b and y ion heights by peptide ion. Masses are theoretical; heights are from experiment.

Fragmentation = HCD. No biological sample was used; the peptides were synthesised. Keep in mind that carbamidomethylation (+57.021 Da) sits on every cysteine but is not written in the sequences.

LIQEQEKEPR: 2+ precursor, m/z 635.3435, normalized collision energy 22
272.172 | 999 y2
998.515 | 762 b8
522.259 | 513 y8 2+
1043.512 | 131 y8
401.214 | 131 y3
915.453 | 123 y7
529.309 | 109 y4
741.378 | 93 b6
578.801 | 91 y9 2+
227.175 | 89 b2
786.410 | 81 y6
355.234 | 78 b3
869.473 | 75 b7
484.277 | 66 b4
612.335 | 52 b5
658.352 | 38 y5

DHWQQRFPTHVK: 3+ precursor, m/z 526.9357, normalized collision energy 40
253.093 | 999 b2
147.113 | 497 y1
246.181 | 201 y2
439.172 | 120 b3
499.733 | 113 b7 2+
663.857 | 84 y10 2+
598.783 | 76 b9 2+
426.199 | 73 b6 2+
383.240 | 44 y3
548.260 | 44 b8 2+
1196.560 | 38 b9
567.231 | 34 b4
570.817 | 33 y9 2+
728.409 | 31 y6
581.341 | 27 y5
851.391 | 26 b6
667.313 | 25 b10 2+
998.459 | 22 b7
484.288 | 18 y4
506.788 | 17 y8 2+
1012.569 | 16 y8

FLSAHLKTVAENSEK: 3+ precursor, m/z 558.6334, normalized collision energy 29
707.370 | 999 y13 2+
763.912 | 286 y14 2+
677.310 | 179 y6
628.336 | 145 y11 2+
877.426 | 138 y8
261.160 | 119 b2
1005.521 | 96 y9
663.854 | 69 y12 2+
776.378 | 61 y7
1118.605 | 55 y10
477.230 | 54 y4
606.273 | 49 y5
147.113 | 46 y1
363.187 | 26 y3
669.372 | 24 b6
559.806 | 23 y10 2+
797.467 | 20 b7
348.192 | 17 b3
499.295 | 16 b9 2+
419.229 | 16 b4
556.288 | 10 b5
656.356 | 8 b12 2+
276.155 | 6 y2
449.761 | 6 b8 2+

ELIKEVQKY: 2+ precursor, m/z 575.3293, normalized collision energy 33
243.134 | 999 b2
310.176 | 889 y2
794.441 | 798 y6
613.356 | 611 b5
907.525 | 506 y7
712.424 | 378 b6
182.081 | 346 y1
666.346 | 345 y5
840.483 | 324 b7
454.266 | 299 y7 2+
484.792 | 270 b8 2+
397.724 | 208 y6 2+
510.808 | 187 y8 2+
438.235 | 181 y3
537.303 | 168 y4
356.218 | 137 b3
484.313 | 78 b4
968.578 | 72 b8

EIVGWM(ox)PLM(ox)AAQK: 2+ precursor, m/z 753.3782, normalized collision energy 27
1164.554 | 999 y10
243.134 | 629 b2
1263.622 | 476 y11
632.315 | 429 y11 2+
1107.533 | 246 y9
346.208 | 165 y3
417.246 | 147 y4
147.113 | 130 y1

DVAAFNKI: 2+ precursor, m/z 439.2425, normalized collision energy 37
215.103 | 999 b2
260.197 | 608 y2
374.240 | 306 y3
286.140 | 270 b3
663.382 | 175 y6
521.308 | 174 y4
592.345 | 120 y5
261.158 | 58 y4 2+
132.102 | 44 y1
357.177 | 22 b4
296.676 | 7 y5 2+

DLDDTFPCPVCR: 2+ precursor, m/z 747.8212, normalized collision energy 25
788.354 | 999 y6
935.423 | 202 y7
560.220 | 124 b5
531.271 | 115 y4
707.288 | 86 b6
1036.470 | 74 y8
229.118 | 71 b2
1266.524 | 61 y10
344.145 | 49 b3
459.172 | 48 b4
1151.497 | 46 y9
394.681 | 45 y6 2+
335.150 | 44 y2
468.215 | 36 y7 2+
691.301 | 36 y5
175.119 | 17 y1
964.372 | 8 b8
1160.493 | 6 b10
804.341 | 3 b7
633.766 | 3 y10 2+
434.218 | 2 y3

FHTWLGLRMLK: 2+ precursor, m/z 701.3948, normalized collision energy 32
285.135 | 999 b2
1117.655 | 738 y9
1016.607 | 451 y8
717.444 | 249 y6
830.528 | 216 y7
627.861 | 201 y10 2+
386.182 | 186 b3
147.113 | 161 y1
571.800 | 45 b9 2+
1255.677 | 45 b10

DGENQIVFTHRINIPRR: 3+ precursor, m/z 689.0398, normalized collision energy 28
704.918 | 999 y11 2+
761.460 | 549 y12 2+
655.384 | 547 y10 2+
175.119 | 415 y1
825.489 | 214 y13 2+
544.200 | 194 b5
581.849 | 186 y9 2+
882.511 | 183 y14 2+
302.098 | 179 b3
416.141 | 161 b4
173.056 | 108 b2
531.326 | 106 y8 2+
946.000 | 79 b16 2+
657.284 | 69 b6
462.796 | 67 y7 2+
428.273 | 61 y3
756.352 | 24 b7
768.484 | 20 y6
384.746 | 17 y6 2+
649.318 | 16 b11 2+
819.423 | 12 b14 2+
762.881 | 8 b13 2+
541.357 | 8 y4
271.182 | 5 y4 2+
328.204 | 5 y5 2+

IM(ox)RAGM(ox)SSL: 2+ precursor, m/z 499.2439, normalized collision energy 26
433.697 | 999 b8 2+
692.322 | 704 b6
219.134 | 664 y2
390.181 | 618 b7 2+
884.396 | 563 y8
779.354 | 547 b7
866.386 | 537 b8
346.665 | 513 b6 2+
737.361 | 481 y7
132.102 | 403 y1
417.228 | 267 b3
306.166 | 241 y3
488.265 | 217 b4
261.127 | 198 b2
442.702 | 154 y8 2+
545.286 | 138 b5
581.260 | 83 y6
510.223 | 57 y5
453.201 | 46 y4
273.147 | 10 b5 2+

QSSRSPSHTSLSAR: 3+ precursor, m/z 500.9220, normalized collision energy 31
634.352 | 999 y6
533.304 | 688 y5
730.348 | 355 b7
686.850 | 323 y13 2+
434.207 | 211 b8 2+
175.119 | 206 y1
446.272 | 200 y4
484.731 | 160 b9 2+
386.209 | 149 y7 2+
643.334 | 145 y12 2+
333.188 | 120 y3
546.263 | 46 b5
478.251 | 46 y9 2+
771.411 | 39 y7